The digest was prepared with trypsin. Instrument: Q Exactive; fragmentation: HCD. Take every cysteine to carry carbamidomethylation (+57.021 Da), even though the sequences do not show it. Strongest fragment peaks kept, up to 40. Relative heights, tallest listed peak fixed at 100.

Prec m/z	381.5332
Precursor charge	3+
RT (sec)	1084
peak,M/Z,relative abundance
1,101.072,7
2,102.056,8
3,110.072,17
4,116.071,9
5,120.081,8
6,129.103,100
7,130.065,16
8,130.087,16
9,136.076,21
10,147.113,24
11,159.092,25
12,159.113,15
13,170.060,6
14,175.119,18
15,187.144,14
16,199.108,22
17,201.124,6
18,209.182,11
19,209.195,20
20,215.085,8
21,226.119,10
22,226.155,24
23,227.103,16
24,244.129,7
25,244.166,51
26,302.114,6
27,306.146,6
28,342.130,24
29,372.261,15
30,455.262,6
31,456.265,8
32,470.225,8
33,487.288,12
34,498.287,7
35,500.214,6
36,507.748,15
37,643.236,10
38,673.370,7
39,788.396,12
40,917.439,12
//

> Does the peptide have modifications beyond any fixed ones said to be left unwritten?
No, none.

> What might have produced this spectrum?
KPEDWDKPK
Confidence in the match: 0.99
Not ruled out: none found

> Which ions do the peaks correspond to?
mz,ion
102.06,immonium E
129.10,y1-H2O
130.09,y1-NH3
147.11,y1
159.09,immonium W
226.16,b2
227.10,b4-NH3^2
244.17,y2
342.13,int PED
372.26,y3
470.23,b4
487.29,y4
507.75,y8^2
643.24,int PEDWD
673.37,y5
788.40,y6
917.44,y7

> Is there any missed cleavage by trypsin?
Missed cleavages: none.

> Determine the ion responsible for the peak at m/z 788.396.
The ion y6 accounts for m/z 788.396: the last 6 residues (DWDKPK), charge 1+.